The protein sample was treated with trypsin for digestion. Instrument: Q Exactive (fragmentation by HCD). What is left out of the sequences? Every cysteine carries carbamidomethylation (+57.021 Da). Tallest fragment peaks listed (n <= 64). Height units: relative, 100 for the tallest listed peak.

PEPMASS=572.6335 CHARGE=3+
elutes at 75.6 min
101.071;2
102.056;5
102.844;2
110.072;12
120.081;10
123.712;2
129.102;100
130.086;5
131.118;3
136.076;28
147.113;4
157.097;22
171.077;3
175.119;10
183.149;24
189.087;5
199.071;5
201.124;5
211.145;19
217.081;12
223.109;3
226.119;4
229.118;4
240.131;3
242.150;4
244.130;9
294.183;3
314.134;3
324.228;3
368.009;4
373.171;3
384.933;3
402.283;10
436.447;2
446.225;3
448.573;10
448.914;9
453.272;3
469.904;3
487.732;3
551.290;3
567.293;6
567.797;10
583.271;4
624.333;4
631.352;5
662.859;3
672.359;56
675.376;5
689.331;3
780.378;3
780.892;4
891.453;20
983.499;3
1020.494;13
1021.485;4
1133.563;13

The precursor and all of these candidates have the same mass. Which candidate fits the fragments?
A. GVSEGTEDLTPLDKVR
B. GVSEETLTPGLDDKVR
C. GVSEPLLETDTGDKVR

Selected: C, GVSEPLLETDTGDKVR. b and y ion matches: 6 for A, 6 for B and 12 for C.

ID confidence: 0.99
Identified fragments:
m/z 129.102: a2
m/z 672.359: y12++
m/z 183.149: int(PL-CO)
m/z 157.097: b2
m/z 891.453: y8
m/z 211.145: int(PL)
m/z 1133.563: y10
m/z 1020.494: y9
m/z 217.081: int(SE)
m/z 175.119: y1
m/z 402.283: y3
m/z 244.130: b3
m/z 567.293: y10++
m/z 189.087: int(SE-CO)
m/z 102.056: imm E
m/z 675.376: y6
m/z 199.071: int(SE-H2O)
m/z 226.119: b3-H2O
m/z 453.272: int(EPLL)
m/z 324.228: int(PLL)
m/z 446.225: y8++
m/z 373.171: b4
m/z 314.134: int(SEP)